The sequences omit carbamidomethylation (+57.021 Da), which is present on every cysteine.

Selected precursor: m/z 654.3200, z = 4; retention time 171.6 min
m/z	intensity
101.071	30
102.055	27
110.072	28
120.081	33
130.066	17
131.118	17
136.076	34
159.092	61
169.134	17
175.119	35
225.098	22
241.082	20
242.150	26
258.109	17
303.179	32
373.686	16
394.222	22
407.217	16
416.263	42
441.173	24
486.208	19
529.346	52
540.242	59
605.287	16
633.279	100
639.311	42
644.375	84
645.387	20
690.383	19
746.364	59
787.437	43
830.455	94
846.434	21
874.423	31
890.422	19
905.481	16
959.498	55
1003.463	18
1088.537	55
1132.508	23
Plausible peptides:
- SHTDVVPVFEEHWTYPPFEAVK [0.90]
Molecular formula: C124H172N28O35 | Calculated monoisotopic mass: 2613.2540 Da | Mass error: -1.2 ppm | Bonds covered: 7 of 21 | Source protein: N-acyl-aliphatic-L-amino acid amidohydrolase (ACY1, A0A8V1AGV2) | Neutral mass: 2613.251 Da | Residues whose order the peaks leave open: S1-H2, T3-D4, P7-V8, F9-Y15, P17-K22
Fragment annotation:
  102.055 immonium E
  110.072 immonium H
  120.081 immonium F
  136.076 immonium Y
  159.092 immonium W
  225.098 b2
  394.222 y7^2+
  441.173 b4
  540.242 b5
  639.311 b6
  690.383 y6
  787.437 y7
  890.422 y14^2+

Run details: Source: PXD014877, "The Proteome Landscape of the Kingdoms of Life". Sample conditions: organism: Gallus gallus; fraction: high-pH fraction 7. Protease for the digest: trypsin. Instrument used: Q Exactive. Fragmentation used: HCD.